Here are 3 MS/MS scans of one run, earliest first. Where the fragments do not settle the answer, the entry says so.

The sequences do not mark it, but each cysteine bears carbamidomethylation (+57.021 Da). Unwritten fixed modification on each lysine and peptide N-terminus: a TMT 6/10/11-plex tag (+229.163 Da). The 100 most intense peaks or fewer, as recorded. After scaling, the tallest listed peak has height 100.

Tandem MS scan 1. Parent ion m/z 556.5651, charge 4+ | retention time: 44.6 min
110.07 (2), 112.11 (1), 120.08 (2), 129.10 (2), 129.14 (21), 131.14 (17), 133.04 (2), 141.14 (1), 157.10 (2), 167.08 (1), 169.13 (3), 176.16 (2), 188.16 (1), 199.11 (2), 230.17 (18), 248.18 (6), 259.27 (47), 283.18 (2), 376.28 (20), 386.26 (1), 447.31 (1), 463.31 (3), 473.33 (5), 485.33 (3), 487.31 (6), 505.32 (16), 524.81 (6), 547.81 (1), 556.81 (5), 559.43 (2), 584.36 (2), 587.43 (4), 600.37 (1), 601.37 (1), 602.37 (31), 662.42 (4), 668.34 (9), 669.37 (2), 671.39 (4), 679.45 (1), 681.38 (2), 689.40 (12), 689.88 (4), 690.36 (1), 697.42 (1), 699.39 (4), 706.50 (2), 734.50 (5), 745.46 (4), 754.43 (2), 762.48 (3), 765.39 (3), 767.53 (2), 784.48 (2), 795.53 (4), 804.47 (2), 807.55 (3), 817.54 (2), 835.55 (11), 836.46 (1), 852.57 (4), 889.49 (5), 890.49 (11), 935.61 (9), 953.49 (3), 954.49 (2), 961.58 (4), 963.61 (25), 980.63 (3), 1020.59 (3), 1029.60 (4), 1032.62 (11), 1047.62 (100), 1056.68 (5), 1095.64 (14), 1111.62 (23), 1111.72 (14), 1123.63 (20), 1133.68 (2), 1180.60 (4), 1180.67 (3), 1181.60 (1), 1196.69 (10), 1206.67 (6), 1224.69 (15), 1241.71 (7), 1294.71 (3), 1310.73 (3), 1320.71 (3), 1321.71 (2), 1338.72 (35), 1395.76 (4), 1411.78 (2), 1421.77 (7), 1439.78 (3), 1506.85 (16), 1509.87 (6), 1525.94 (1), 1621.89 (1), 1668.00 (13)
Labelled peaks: 376.28 = y(1) +K | 505.32 = y(2) +E | 602.37 = y(3) +P | 689.40 = y(4) +S | 587.43 = b(1) +K | 734.50 = b(2) +F | 835.55 = b(3) +T | 963.61 = b(4) +Q | 1123.63 = b(5) +C | 1224.69 = b(6) +T | 1338.72 = b(7) +N | 1421.77 = b(8) +T[Dehydrated] | 1621.89 = b(10) +IS | 487.31 = y(2)-H2O | 584.36 = y(3)-H2O | 671.39 = y(4)-H2O | 784.48 = y(5)-H2O | 817.54 = b(3)-H2O | 1206.67 = b(6)-H2O | 1320.71 = b(7)-H2O | 559.43 = a(1) | 706.50 = a(2) | 807.55 = a(3) | 935.61 = a(4) | 1095.64 = a(5) | 1196.69 = a(6) | 1310.73 = a(7) | 120.08 = imm. F | 133.04 = imm. C(cam) | 230.17 = whole tag | 129.14 = reporter ion | 131.14 = reporter ion | 1321.71 = b(7)-H2O isotope
Proposed peptide: KFTQCTNT[Dehydrated]ISPEK
Match confidence: low
Competing matches: KFTQCTNTIS[Dehydrated]PEK [very low]; KFTQCT[Dehydrated]NTISPEK [very low]

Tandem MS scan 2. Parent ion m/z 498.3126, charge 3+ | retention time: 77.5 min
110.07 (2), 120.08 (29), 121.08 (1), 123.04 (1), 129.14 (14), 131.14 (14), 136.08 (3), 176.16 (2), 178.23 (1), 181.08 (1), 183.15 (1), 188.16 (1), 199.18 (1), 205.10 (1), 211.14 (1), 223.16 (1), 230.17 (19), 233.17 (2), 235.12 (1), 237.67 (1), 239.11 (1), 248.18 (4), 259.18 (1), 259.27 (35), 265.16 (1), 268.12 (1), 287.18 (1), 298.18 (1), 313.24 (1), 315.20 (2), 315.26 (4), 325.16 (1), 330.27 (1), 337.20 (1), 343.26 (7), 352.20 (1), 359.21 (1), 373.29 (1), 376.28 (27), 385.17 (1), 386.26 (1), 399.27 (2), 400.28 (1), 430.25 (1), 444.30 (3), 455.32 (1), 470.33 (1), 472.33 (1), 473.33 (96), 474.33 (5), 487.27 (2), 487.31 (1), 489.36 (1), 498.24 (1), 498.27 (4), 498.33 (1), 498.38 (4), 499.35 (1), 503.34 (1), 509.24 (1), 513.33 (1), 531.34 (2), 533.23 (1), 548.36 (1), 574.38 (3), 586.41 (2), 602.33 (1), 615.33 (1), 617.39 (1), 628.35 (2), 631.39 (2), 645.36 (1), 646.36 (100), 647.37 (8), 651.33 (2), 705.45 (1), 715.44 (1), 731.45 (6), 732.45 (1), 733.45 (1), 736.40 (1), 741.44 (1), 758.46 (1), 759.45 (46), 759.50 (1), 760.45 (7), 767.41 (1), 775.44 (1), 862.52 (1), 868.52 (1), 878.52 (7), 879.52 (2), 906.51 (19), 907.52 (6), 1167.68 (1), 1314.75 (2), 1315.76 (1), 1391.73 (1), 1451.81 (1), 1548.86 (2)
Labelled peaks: 376.28 = y(1) +K | 473.33 = y(2) +P | 586.41 = y(3) +I | 343.26 = b(1) +I | 444.30 = b(2) +T | 531.34 = b(3) +S | 646.36 = b(4) +D | 759.45 = b(5) +I | 906.51 = b(6) +F | 455.32 = y(2)-H2O | 513.33 = b(3)-H2O | 628.35 = b(4)-H2O | 741.44 = b(5)-H2O | 315.26 = a(1) | 503.34 = a(3) | 731.45 = a(5) | 878.52 = a(6) | 183.15 = internal IP-CO | 211.14 = internal IP | 120.08 = imm. F | 230.17 = whole tag | 129.14 = reporter ion | 131.14 = reporter ion | 121.08 = imm. F isotope | 474.33 = y(2) isotope | 647.37 = b(4) isotope | 760.45 = b(5) isotope | 879.52 = a(6) isotope | 907.52 = b(6) isotope
Proposed peptide: ITSDIFIPK picked at isotope +1
Match confidence: high
Competing matches: -
Intensity explained: 79%
From protein: Ribonuclease R (rnr, O32231)
Residues: 160-168

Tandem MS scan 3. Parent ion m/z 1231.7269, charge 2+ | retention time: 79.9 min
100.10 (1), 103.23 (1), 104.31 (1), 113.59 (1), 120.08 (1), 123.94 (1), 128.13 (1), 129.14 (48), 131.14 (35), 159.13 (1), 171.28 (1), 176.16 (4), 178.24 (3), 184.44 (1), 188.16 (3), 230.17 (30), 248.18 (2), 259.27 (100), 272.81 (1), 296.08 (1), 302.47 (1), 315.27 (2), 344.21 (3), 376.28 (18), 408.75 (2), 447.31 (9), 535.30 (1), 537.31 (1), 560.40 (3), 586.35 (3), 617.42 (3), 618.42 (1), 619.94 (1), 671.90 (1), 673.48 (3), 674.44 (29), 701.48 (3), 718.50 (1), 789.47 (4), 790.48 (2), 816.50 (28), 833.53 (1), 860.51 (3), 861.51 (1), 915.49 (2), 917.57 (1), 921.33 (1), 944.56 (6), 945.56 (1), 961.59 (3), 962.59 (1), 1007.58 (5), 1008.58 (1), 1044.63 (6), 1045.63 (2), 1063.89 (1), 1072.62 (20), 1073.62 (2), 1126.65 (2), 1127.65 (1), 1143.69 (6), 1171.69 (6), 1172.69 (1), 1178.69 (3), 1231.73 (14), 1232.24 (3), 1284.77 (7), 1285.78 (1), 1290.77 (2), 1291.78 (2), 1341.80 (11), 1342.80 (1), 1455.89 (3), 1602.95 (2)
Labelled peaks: 376.28 = y(1) +K | 447.31 = y(2) +A | 560.40 = y(3) +L | 617.42 = y(4) +G | 674.44 = y(5) +G | 789.47 = y(6) +D | 860.51 = y(7) +A | 1007.58 = y(8) +F | 1290.77 = y(11) +LGL | 344.21 = b(1) +N | 701.48 = b(2) +K | 816.50 = b(3) +D | 944.56 = b(4) +Q | 1072.62 = b(5) +Q | 1171.69 = b(6) +V | 1284.77 = b(7) +L | 1341.80 = b(8) +G | 673.48 = a(2) | 1044.63 = a(5) | 1143.69 = a(6) | 120.08 = imm. F | 230.17 = whole tag | 128.13 = reporter ion | 129.14 = reporter ion | 131.14 = reporter ion | 618.42 = y(4) isotope | 790.48 = y(6) isotope | 861.51 = y(7) isotope | 945.56 = b(4) isotope | 1008.58 = y(8) isotope | 1045.63 = a(5) isotope | 1073.62 = b(5) isotope | 1172.69 = b(6) isotope | 1285.78 = b(7) isotope | 1291.78 = y(11) isotope | 1342.80 = b(8) isotope
Proposed peptide: NKDQQVLGLFADGGLAK picked at isotope +1
Match confidence: high
Competing matches: -
Intensity explained: 64%
From protein: Alkaline phosphatase 4 (phoA, P19406)
Residues: 232-248

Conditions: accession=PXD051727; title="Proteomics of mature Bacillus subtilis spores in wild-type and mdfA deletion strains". Sample organism: Bacillus subtilis PY79. The sample: strain: PY79; material: mature spores; extract: high pH reversed-phase peptide fraction; fraction: 6. Digestion of the proteins employed trypsin. Data were collected on Orbitrap Fusion.